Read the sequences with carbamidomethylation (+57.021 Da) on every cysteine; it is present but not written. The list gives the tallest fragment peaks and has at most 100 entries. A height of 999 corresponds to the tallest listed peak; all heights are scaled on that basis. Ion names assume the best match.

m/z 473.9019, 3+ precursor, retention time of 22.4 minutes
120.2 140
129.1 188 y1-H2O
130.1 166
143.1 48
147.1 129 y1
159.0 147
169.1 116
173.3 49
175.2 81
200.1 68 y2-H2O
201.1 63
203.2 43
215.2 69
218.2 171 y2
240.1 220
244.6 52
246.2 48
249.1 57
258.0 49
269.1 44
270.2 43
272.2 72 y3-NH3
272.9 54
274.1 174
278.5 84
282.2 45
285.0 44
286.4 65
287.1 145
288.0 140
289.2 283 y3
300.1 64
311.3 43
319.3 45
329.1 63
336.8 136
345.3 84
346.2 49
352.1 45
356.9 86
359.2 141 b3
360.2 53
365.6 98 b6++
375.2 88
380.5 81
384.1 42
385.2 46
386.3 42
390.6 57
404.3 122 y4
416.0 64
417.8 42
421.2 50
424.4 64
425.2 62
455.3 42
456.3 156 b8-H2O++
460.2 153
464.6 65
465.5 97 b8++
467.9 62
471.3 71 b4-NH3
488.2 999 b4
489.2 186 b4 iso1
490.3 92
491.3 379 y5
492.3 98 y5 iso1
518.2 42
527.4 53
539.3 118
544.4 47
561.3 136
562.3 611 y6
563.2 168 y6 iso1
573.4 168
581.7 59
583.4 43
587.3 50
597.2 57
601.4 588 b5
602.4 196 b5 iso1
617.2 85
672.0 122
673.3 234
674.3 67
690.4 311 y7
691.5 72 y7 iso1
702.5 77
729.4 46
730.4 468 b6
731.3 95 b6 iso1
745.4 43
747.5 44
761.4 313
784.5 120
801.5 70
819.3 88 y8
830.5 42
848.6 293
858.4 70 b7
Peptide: MRAEIEQASDAAK
Probability: 99%
Not ruled out: none found
Molecular formula: C57H98N18O22S
Monoisotopic mass: 1418.6824 Da
Error: +1.0 ppm
Bond coverage: 10 of 12
Taxon: Methylorubrum extorquens
Order not shown by the fragments: M1-A3

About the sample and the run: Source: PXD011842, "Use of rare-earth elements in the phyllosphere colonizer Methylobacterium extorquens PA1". Sample source (organism): Methylorubrum extorquens PA1. Experimental condition: strain: PA1; material: bacterial cells; setting: in planta (Arabidopsis thaliana phyllosphere). The digest was prepared with trypsin. Fragmentation was carried out by HCD, with Orbitrap Fusion as the instrument. MS2 resolution: low (0.5 m/z tolerance).